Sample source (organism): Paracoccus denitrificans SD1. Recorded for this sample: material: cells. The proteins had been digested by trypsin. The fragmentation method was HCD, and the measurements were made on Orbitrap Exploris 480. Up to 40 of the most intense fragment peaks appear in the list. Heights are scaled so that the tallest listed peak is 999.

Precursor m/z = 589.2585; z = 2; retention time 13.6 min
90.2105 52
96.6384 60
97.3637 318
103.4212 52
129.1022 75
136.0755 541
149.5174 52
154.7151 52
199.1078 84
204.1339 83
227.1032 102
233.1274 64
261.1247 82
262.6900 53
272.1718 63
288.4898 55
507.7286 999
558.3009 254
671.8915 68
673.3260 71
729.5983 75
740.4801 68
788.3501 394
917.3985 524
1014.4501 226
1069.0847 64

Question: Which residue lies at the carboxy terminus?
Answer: It is arginine (R).

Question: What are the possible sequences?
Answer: {"YPEDDGQTPR": "high"}

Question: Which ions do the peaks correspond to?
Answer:
m/z 507.7286: y9++
m/z 136.0755: Y immonium
m/z 917.3985: y8+
m/z 788.3501: y7+
m/z 558.3009: y5+
m/z 1014.4501: y9+
m/z 227.1032: internal PE
m/z 199.1078: internal TP
m/z 261.1247: b2+
m/z 673.3260: y6+
m/z 233.1274: a2+
m/z 272.1718: y2+